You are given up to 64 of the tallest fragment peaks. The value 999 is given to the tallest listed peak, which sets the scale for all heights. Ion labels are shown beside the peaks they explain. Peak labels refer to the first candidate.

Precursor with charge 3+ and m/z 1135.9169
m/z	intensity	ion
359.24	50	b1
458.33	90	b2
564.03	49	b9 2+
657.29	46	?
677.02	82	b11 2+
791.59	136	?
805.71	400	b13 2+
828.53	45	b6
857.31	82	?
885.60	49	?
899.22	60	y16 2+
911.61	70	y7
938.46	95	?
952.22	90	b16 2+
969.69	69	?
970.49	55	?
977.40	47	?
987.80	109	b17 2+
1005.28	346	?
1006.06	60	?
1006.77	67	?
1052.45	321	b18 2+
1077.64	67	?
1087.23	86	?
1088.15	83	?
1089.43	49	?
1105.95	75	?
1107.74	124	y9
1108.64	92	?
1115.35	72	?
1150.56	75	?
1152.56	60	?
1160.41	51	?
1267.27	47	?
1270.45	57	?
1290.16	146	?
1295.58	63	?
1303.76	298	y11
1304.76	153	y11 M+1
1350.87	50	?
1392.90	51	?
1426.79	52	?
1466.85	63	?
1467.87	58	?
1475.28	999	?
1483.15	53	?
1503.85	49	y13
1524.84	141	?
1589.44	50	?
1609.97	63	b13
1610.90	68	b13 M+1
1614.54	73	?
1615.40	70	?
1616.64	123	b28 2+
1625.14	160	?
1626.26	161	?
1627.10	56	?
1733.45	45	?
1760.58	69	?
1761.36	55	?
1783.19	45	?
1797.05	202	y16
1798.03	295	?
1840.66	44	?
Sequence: (+229.16)-EVPGSEAARPEQEPPVAEPVPVC(+57.02)TIFSQR
Estimated probability: 99%
Precursor mass error: +1.5 ppm
Explained intensity: 34%
Bonds covered: 12 of 28
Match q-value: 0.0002
Protein's organism: Homo sapiens

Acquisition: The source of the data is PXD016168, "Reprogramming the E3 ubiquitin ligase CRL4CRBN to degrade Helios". Organism: Homo sapiens. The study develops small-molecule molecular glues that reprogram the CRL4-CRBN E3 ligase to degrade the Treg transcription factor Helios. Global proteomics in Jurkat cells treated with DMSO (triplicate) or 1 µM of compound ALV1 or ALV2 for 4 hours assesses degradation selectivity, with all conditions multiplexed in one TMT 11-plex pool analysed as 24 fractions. Sample details: run type: fraction series; strain: Jurkat; material: cells; health: T-cell acute lymphoblastic leukemia cell line; time: 4 hours; tmt channels: vehicle (DMSO) x3, ALV1 1 µM, ALV2 1 µM; fraction: 19. Proteins were proteolysed with trypsin. The mass spectrometer used was Orbitrap Fusion Lumos, with CID as the fragmentation method. Expect fragment mass errors of up to 0.5 m/z.